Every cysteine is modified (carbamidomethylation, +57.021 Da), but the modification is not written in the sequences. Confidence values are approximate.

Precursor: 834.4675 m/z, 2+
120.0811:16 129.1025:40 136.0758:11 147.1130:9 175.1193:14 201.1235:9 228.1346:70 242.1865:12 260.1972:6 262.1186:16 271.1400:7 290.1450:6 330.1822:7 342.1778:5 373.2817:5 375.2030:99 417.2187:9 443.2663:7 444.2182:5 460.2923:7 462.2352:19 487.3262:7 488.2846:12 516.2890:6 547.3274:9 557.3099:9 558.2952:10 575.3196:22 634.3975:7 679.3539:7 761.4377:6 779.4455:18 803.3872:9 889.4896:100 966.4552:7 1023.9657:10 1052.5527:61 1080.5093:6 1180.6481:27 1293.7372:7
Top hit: INFLKYPIYVGANR
Chance of being right: 99%
Other contenders: none close
Mods: none | Chemical formula: C80H122N20O19 | Calculated mass: 1666.9195 Da | Precursor mass error: +0.6 ppm | Share of listed intensity explained: 70% | Bond coverage: 9 of 13 | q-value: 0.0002 | Taxon: Ectocarpus siliculosus | Neutral mass: 1666.920 Da
Fragment matches:
imm F 120.0811
imm Y 136.0758
y1 175.1193
b2 228.1346
LK internal 242.1865
NF internal 262.1186
VGAN internal 342.1778
b3 375.2030
y4 417.2187
a4 460.2923
b4 488.2846
y5 516.2890
y6 679.3539
b6-18 761.4377
b6 779.4455
y8 889.4896
y9 1052.5527
y10 1180.6481
y11 1293.7372

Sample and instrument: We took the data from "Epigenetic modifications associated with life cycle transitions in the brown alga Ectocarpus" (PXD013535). Species of origin: Ectocarpus siliculosus. Enzyme used for proteolysis: trypsin. The mass spectrometer used was Q Exactive HF-X, with HCD as the fragmentation method.